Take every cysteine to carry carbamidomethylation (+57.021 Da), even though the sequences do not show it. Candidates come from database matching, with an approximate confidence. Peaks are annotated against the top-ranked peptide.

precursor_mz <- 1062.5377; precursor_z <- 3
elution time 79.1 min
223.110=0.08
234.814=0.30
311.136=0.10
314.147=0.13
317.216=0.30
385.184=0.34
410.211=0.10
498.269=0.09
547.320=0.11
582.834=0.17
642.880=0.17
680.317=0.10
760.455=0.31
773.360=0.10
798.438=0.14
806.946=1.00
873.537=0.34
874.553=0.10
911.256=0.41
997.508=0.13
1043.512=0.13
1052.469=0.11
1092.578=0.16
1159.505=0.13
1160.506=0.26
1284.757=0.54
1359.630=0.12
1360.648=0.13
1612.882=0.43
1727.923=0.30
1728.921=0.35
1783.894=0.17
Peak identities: 317.216 = y3; 760.455 = y8; 873.537 = y9; 1284.757 = y13; 642.880 = y13²⁺; 1612.882 = y17; 806.946 = y17²⁺; 1727.923 = y18; 314.147 = b3; 385.184 = b4; 498.269 = b5; 773.360 = b7; 1359.630 = b12; 798.438 = y17-NH3²⁺; 1728.921 = y18 M+1
Interpretation: ANQAIQM[+15.9949]ACQNLVDPGSSPSQVLSAATIVAK
Confidence: 90%
Other candidates: none close
Modified residues: oxidation on M7
Formula: C133H225N39O47S2
Error: +1.8 ppm
Observed mass: 3184.591 Da

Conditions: The study's record names Homo sapiens and Mus musculus. The sample: strain: hiPSC-derived induced neurons; material: induced neurons; time: 3 weeks; extract: postsynaptic density fraction. The protein sample was treated with trypsin for digestion. MS instrument: Q Exactive | fragmentation: HCD.